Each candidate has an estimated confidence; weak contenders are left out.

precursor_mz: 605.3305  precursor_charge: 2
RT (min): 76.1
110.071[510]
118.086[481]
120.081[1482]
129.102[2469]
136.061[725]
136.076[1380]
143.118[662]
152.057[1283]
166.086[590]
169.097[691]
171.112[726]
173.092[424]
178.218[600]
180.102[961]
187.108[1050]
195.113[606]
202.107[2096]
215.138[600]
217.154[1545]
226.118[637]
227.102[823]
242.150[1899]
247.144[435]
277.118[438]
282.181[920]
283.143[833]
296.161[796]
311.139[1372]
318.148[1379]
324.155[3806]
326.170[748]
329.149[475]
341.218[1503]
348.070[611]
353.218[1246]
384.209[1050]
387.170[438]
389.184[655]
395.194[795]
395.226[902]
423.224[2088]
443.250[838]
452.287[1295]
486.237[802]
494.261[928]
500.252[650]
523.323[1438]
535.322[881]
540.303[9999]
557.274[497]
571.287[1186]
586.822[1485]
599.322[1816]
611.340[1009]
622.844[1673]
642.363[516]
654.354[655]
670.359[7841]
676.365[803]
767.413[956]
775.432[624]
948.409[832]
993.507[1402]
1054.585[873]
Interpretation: VAM(ox)PALAPPEVV
ID confidence: 99%
PTMs: oxidation on M3; Elemental formula: C55H92N12O16S; Bond coverage: 8 of 11; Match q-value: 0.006; Protein match: GTP-binding nuclear protein Ran (RAN, P62826)
Fragment ions:
118.086  y1
217.154  y2
443.250  y4
540.303  y5
611.340  y6
171.112  b2
318.148  b3
486.237  b5
599.322  b6
670.359  b7
767.413  b8
993.507  b10
535.322  b6-CH4SO
143.118  a2
642.363  a7
282.181  internal PAL
324.155  internal PPE
326.170  internal PEV
353.218  internal PALA
387.170  internal AM(ox)PA
395.194  internal APPE
423.224  internal PPEV

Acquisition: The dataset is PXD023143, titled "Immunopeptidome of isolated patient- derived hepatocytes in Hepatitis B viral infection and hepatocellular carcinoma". Species: Homo sapiens. Experimental condition: extract: HLA-I bound peptides (immunoprecipitation). The peptides under study were measured in the absence of a protease digestion step. Fragmentation: HCD; instrument: Orbitrap Fusion Lumos.